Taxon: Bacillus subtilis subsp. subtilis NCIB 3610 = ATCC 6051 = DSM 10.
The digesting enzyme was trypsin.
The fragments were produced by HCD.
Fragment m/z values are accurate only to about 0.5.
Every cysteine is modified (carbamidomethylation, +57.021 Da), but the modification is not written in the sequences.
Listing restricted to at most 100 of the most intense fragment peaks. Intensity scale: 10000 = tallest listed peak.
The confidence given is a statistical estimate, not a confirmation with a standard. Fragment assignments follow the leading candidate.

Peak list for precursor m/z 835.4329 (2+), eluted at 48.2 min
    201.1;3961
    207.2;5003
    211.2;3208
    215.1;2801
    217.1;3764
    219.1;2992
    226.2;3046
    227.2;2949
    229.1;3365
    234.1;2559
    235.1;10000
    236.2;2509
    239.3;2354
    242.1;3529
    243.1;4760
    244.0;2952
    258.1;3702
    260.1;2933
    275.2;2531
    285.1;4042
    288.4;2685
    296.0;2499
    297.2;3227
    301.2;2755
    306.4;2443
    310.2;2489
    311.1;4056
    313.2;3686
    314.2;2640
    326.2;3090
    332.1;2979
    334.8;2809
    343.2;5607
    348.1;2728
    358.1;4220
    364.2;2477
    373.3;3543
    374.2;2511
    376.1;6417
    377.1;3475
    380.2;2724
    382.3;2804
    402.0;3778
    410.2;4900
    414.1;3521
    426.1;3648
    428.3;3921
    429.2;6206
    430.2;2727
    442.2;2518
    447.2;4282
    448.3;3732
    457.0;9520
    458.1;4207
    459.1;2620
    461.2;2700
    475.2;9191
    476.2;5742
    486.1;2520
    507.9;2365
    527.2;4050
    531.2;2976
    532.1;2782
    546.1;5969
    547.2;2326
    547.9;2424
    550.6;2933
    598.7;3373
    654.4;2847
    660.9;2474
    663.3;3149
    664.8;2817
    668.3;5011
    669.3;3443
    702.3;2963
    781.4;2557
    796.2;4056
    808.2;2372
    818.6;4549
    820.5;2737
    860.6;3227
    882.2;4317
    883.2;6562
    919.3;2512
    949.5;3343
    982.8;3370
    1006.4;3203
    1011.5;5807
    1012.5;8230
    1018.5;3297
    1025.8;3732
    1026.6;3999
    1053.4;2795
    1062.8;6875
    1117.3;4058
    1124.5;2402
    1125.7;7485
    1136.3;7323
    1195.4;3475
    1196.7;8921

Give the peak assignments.
y3 +NLR 402.0 | y4 +E 531.2 | y5 +H 668.3 | y6 +L 781.4 | y8 +ET 1011.5 | y9 +I 1124.5 | y10 +A 1195.4 | b2 +(-17.03)-QY 275.2 | b3 +T 376.1 | b4 +V 475.2 | b5 +A 546.1 | b3-H2O 358.1 | a3 348.1 | b5 isotope 547.2

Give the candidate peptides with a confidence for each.
(-17.03)-QYTVAIETLHENLR, 99%

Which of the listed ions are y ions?
y3, y4, y5, y6, y8, y9 and y10.

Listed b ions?
b2, b3, b4 and b5.

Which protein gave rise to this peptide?
Polyketide synthase PksL (pksL, Q05470), residues 2735 to 2748.

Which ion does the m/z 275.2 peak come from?
mz=275.2; ion=b2; description=the first 2 residues (QY), charge 1+